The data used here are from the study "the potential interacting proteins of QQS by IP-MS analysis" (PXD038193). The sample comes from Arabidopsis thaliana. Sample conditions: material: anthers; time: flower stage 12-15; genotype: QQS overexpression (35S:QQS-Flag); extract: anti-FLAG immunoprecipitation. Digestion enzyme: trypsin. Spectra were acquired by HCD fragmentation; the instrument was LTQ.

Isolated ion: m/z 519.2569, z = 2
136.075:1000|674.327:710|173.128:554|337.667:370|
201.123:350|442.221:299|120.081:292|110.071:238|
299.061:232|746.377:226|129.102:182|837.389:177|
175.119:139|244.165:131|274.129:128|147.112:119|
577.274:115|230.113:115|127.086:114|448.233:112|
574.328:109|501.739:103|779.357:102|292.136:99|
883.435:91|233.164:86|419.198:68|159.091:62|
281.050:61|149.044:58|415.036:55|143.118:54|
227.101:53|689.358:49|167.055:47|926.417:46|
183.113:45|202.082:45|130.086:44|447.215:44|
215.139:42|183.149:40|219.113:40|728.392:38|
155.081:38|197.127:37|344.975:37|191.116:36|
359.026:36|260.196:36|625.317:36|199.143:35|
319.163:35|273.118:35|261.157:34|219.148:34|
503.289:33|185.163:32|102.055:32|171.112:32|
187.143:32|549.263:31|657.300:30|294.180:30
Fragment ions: 175.12 = y1, 448.23 = y3, 577.27 = y4, 674.33 = y5, 337.67 = y5^2+, 837.39 = y6, 419.20 = y6^2+, 201.12 = b2, 657.30 = y5-NH3, 183.11 = b2-H2O, 173.13 = a2, 227.10 = int(PE), 102.06 = imm E, 136.08 = imm Y
What it could be:
* SLYPELC[Carbamidomethyl]R 0.98
Mods: carbamidomethylation on C7
Elemental formula: C45H72N12O14S
Mass error: -1.8 ppm
Cleavages seen: 5 of 7
Observed mass: 1036.499 Da
Order not shown by the fragments: S1-L2, L6-C7